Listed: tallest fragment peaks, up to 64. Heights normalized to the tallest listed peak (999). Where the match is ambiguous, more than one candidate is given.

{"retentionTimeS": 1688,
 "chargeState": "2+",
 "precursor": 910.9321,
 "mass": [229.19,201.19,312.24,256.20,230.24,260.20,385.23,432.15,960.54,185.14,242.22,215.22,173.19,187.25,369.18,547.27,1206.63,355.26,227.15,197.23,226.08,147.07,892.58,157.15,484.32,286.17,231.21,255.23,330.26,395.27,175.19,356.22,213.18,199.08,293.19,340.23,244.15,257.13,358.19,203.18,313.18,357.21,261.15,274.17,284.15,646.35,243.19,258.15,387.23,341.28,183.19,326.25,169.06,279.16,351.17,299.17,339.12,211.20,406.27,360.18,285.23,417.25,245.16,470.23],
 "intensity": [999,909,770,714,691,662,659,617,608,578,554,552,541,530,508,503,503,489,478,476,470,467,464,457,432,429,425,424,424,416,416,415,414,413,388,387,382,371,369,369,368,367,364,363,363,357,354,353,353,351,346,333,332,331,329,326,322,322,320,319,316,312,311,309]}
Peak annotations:
147.07 y_1
260.20 y_2
432.15 y_4
547.27 y_5
646.35 y_6
960.54 y_9
1206.63 y_11
229.19 b_2
330.26 b_3
242.22 y_2-H2O
201.19 a_2
Best candidate: VETATIMDGQEVN[Deamidated]GDIK
Certainty: confident
Other contenders: n/a
Chemical formula: C75H125N19O31S; Precursor mass error: -0.7 ppm; Bonds covered: 9 of 16; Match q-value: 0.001; Species: Apis mellifera; Measured neutral mass: 1819.850 Da; Stretches of unproven order: V1-E2, A4-I6, M7-D8, G9-E11, G14-D15

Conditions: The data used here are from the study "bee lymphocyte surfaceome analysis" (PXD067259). Sample source (organism): Apis mellifera. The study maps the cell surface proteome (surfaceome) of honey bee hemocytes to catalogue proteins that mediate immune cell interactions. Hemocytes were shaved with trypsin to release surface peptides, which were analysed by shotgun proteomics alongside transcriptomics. Sample details: material: hemocytes; extract: cell-surface tryptic shaving peptides. enzyme=trypsin. MS instrument: Orbitrap Exploris 240 | fragmentation: HCD. Low-resolution MS/MS; allow 0.5 m/z on fragment masses.